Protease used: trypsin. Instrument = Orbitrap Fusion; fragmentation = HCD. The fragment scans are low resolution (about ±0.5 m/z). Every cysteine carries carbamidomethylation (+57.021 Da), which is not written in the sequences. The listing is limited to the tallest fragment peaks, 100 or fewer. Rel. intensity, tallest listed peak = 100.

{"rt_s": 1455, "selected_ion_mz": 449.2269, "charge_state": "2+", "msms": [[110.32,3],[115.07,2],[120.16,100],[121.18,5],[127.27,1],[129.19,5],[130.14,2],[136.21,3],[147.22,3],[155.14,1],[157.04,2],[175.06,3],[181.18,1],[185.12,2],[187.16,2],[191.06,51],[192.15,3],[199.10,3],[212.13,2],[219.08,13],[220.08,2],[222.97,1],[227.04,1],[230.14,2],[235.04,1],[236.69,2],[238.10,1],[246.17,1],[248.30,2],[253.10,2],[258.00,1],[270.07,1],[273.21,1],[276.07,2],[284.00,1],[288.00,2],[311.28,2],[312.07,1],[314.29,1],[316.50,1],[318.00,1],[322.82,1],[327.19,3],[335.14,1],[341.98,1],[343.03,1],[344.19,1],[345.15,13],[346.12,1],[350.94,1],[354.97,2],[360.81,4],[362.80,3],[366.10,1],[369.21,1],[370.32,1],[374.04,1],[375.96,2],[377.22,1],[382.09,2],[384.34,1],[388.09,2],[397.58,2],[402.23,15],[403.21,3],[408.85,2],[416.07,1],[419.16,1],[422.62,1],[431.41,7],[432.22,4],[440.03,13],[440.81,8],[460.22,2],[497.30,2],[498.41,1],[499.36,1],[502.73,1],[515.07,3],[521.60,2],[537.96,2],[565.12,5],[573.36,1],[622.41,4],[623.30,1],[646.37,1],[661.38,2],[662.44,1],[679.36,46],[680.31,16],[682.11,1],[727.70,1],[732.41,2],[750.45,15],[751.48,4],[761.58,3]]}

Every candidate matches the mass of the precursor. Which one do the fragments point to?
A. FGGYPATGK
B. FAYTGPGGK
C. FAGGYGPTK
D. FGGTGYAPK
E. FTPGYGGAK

Selected: C, FAGGYGPTK.

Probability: 0.99
Peak assignments: 129.19 = y1-H2O+, 136.21 = immonium Y, 147.22 = y1+, 191.06 = a2+, 219.08 = b2+, 327.19 = y3-H2O+, 345.15 = y3+, 402.23 = y4+, 403.21 = y4+ isotope, 440.03 = precursor-H2O++, 679.36 = y7+, 680.31 = y7+ isotope, 750.45 = y8+